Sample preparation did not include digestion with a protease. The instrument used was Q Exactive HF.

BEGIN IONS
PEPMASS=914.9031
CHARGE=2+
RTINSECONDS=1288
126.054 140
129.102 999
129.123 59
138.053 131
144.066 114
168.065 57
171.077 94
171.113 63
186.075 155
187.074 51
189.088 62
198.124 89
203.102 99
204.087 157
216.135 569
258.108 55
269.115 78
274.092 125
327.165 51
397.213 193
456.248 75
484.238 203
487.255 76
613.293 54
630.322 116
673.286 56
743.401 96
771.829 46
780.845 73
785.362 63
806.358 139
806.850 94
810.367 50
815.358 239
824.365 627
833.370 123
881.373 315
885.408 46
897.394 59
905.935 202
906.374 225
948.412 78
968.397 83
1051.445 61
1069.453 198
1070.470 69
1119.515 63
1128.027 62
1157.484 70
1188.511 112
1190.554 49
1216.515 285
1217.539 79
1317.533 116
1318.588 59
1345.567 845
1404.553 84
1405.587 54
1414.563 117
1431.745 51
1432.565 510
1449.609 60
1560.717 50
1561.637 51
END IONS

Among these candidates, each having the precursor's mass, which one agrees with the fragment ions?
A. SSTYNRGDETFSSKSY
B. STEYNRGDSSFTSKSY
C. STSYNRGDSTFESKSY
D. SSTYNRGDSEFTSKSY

C

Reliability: 99%
Marked peaks: y2 +SY (269.12), y3 +K (397.21), y4 +S (484.24), y5 +E (613.29), y8 +STF (948.41), b2 +ST (189.09), b8 (881.37), b9 +S (968.40), b10 +T (1069.45), b11 +F (1216.52), b12 +E (1345.57), b12++ (673.29), b14 +SK (1560.72), b14++ (780.85), b15++ +S (824.37), b2-H2O (171.08), b3-H2O (258.11), b10-H2O (1051.45), b13-H2O (1414.56), b15-H2O++ (815.36), p-NH3++ (906.37), int SK-H2O (198.12), int SK (216.14)